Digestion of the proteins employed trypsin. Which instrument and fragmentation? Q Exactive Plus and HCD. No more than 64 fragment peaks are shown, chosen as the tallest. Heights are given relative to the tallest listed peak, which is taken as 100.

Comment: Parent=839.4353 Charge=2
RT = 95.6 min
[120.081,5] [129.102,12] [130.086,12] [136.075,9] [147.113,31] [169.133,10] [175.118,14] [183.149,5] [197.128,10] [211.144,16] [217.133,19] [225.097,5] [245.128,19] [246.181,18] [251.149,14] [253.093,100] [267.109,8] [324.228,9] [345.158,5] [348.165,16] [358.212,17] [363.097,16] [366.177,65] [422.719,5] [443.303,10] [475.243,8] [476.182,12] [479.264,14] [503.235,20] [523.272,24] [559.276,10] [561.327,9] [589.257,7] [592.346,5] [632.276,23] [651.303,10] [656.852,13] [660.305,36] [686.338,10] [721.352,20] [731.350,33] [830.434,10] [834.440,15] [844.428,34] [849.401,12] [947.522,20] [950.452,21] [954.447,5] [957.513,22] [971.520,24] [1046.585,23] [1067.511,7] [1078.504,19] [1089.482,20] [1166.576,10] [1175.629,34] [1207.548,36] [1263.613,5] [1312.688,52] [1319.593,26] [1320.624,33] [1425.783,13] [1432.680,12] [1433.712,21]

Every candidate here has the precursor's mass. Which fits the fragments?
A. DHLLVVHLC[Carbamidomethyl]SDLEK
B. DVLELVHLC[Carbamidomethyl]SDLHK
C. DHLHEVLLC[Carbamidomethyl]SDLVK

C: DHLHEVLLC[Carbamidomethyl]SDLVK. Matching b and y ions: 7 for A, 2 for B and 24 for C.

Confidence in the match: 99%
Fragment annotation: 129.102 = y1-H2O; 130.086 = y1-NH3; 147.113 = y1; 225.097 = a2; 246.181 = y2; 251.149 = int. HL; 253.093 = b2; 267.109 = int. HE; 348.165 = b3-H2O; 363.097 = int. C[Carbamidomethyl]SD; 366.177 = b3; 422.719 = b7++; 475.243 = a4; 476.182 = int. LC[Carbamidomethyl]SD; 479.264 = b8++; 503.235 = b4; 559.276 = b9++; 561.327 = y5; 632.276 = b5; 651.303 = b11-H2O++; 656.852 = y11++; 660.305 = b11++; 721.352 = y6; 731.350 = b6; 830.434 = prec-H2O++; 834.440 = y7; 844.428 = b7; 947.522 = y8; 957.513 = b8; 1046.585 = y9; 1175.629 = y10; 1312.688 = y11; 1319.593 = b11; 1425.783 = y12; 1432.680 = b12